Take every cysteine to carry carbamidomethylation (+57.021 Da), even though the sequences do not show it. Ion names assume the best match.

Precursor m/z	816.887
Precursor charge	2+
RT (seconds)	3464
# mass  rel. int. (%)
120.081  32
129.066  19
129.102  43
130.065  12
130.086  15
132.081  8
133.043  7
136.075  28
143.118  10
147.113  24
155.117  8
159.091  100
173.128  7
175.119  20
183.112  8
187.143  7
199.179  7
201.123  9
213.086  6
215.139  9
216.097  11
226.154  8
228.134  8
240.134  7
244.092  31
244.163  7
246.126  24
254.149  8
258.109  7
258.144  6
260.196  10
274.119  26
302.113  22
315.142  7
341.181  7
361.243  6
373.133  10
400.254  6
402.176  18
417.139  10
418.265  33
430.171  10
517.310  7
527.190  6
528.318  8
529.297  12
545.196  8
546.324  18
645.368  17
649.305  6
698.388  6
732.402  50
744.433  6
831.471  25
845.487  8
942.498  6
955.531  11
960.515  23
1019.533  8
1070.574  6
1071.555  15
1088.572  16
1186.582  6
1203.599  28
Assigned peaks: 147.113 = y1; 260.196 = y2; 361.243 = y3; 418.265 = y4; 546.324 = y5; 732.402 = y6; 831.471 = y7; 960.515 = y8; 1088.572 = y9; 1203.599 = y10; 129.066 = b2; 244.092 = b3; 430.171 = b4; 545.196 = b5; 129.102 = y1-H2O; 130.086 = y1-NH3; 400.254 = y4-H2O; 528.318 = y5-H2O; 529.297 = y5-NH3; 942.498 = y8-H2O; 1186.582 = y10-NH3; 527.190 = b5-H2O; 216.097 = a3; 402.176 = a4; 187.143 = TL-CO internal; 215.139 = TL internal; 258.109 = QE internal; 274.119 = DW-CO internal; 302.113 = DW internal; 315.142 = WQ internal; 373.133 = DQE internal; 417.139 = DWD internal; 159.091 = W immonium
Interpretation: GADWDQEVWQGTLK 99%
PTMs: none | Molecular formula: C73H105N19O24 | Theoretical neutral mass: 1631.7580 Da | Explained intensity: 66% | Cleavages seen: 12 of 13 | Precursor neutral mass: 1631.759 Da | Residues whose order the peaks leave open: G1-A2

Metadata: Sample source (organism): Phaeodactylum tricornutum. Proteins were proteolysed with trypsin. The data come from Q Exactive Plus.